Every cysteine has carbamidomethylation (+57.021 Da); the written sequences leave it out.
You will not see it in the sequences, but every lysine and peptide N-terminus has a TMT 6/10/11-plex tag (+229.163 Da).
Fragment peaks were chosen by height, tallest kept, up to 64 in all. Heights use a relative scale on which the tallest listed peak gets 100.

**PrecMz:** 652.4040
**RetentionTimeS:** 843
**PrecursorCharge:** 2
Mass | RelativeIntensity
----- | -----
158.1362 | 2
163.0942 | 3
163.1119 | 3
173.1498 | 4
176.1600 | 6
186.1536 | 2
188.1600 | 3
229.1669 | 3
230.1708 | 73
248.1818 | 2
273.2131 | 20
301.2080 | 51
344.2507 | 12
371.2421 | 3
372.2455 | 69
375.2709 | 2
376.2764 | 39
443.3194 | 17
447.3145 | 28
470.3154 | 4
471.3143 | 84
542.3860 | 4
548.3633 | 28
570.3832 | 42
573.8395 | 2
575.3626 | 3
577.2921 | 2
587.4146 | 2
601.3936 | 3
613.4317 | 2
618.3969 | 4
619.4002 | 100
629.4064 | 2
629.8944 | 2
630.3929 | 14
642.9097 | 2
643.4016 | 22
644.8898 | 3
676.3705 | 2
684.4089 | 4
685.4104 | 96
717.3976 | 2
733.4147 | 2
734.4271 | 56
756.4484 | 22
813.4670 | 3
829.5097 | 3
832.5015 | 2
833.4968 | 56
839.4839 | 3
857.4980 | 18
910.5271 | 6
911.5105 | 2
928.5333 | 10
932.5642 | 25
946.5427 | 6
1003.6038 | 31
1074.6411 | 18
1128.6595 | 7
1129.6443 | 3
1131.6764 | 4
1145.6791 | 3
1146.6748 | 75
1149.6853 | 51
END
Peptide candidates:
#1 AAVVDATAK - confident
Formula: C52[13C]8H104N12[15N]2O17; Calculated monoisotopic mass: 1302.7913 Da; Error: +1.6 ppm; Cleavages seen: 8 of 8; Protein match: Pherophorin domain-containing protein (CHLRE_07g330750v5, A0A2K3DJV6); Taxon: Chlamydomonas reinhardtii
Marked peaks: cleaved tag (230.1708), a1 (273.2131), b1 (301.2080), a2 (344.2507), b2 (372.2455), y1 (376.2764), a3 (443.3194), y2 (447.3145), b3 (471.3143), a4 (542.3860), y3 (548.3633), b4 (570.3832), y4-H2O (601.3936), y4 (619.4002), parent-H2O++ (643.4016), b5 (685.4104), y5-NH3 (717.3976), y5 (734.4271), b6 (756.4484), y6 (833.4968), b7-H2O (839.4839), b7 (857.4980), b8-H2O (910.5271), b8 (928.5333), y7 (932.5642), y8 (1003.6038)

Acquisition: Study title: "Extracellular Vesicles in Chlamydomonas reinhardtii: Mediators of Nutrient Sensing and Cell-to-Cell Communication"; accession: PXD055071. Species sampled: Chlamydomonas reinhardtii. Sample conditions: material: extracellular vesicles from culture medium. The enzyme used for digestion was trypsin. Instrument: Orbitrap Fusion (fragmentation by HCD).